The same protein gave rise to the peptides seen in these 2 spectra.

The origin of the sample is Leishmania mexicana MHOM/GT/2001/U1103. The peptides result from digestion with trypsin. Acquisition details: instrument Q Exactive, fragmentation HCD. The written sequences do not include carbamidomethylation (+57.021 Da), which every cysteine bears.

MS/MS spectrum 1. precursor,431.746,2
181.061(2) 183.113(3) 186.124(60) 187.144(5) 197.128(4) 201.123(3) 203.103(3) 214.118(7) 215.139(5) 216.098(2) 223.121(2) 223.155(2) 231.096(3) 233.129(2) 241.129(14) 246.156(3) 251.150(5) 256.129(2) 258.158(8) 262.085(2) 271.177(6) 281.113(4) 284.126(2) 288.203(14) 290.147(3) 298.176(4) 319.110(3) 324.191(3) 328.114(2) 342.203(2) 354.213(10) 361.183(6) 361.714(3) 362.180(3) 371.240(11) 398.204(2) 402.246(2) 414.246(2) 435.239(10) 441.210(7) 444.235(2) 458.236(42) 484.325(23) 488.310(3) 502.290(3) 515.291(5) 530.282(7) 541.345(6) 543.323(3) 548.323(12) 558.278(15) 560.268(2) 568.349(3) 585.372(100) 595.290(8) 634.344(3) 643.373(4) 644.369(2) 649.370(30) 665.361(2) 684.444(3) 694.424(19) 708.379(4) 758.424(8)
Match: NVTLM(+15.99)LR
P(correct): 98%
Alternative assignments: none found
Ion assignments: a2 (186.124) | b2 (214.118) | y2-NH3 (271.177) | y2 (288.203) | y3-CH4SO (371.240) | y3 (435.239) | y4-CH4SO (484.325) | y4 (548.323) | y5-CH4SO (585.372) | y5 (649.370) | y6-CH4SO (684.444)
Likely co-fragmented peptide: TRWNLNTELHPADR, charge 4, m/z 431.47; its peaks: b2 (258.158) | y2 (290.147) | y3 (361.183) | b3 (444.235) | y4 (458.236) | b4 (558.278) | y5 (595.290) | y6 (708.379)

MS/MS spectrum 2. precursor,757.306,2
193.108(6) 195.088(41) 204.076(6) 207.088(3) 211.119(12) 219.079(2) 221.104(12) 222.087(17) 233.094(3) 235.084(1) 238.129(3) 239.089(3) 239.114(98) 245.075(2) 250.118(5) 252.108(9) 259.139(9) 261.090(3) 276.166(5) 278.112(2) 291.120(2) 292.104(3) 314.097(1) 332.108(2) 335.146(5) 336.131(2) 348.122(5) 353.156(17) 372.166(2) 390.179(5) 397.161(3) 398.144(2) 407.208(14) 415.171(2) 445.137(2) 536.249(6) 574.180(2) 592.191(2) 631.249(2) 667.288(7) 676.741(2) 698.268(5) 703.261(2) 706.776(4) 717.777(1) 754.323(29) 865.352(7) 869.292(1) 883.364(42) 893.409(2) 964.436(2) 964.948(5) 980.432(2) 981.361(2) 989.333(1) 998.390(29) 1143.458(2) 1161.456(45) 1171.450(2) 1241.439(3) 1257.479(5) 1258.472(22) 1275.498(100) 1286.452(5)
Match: THNYDESMEMTR
P(correct): 99%
Alternative assignments: none found
Ion assignments: a2 (211.119) | internal-SM (219.079) | b2-H2O (221.104) | internal-MT (233.094) | b2 (239.114) | internal-DE (245.075) | internal-NY-CO (250.118) | internal-HN (252.108) | y2-NH3 (259.139) | internal-ME (261.090) | y2 (276.166) | internal-NY (278.112) | internal-DES-H2O (314.097) | internal-DES (332.108) | b3-H2O (335.146) | b3-NH3 (336.131) | internal-ESM (348.122) | b3 (353.156) | y3-NH3 (390.179) | y3 (407.208) | internal-HNY (415.171) | y4 (536.249) | b5 (631.249) | y5 (667.288) | y11-NH3++ (698.268) | y11++ (706.776) | y6 (754.323) | y7-H2O (865.352) | y7 (883.364) | y8-NH3 (981.361) | y8 (998.390) | y9 (1161.456) | y10-H2O (1257.479) | y10-NH3 (1258.472) | y10 (1275.498)

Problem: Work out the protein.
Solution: Trichohyalin-plectin-homology domain-containing protein (LMXM_36_4910, E9ATS5).

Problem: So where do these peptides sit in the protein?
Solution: NVTLMLR (224-230), THNYDESMEMTR (297-308).

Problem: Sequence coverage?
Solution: Residue count: 19 covered of 360 total (5%).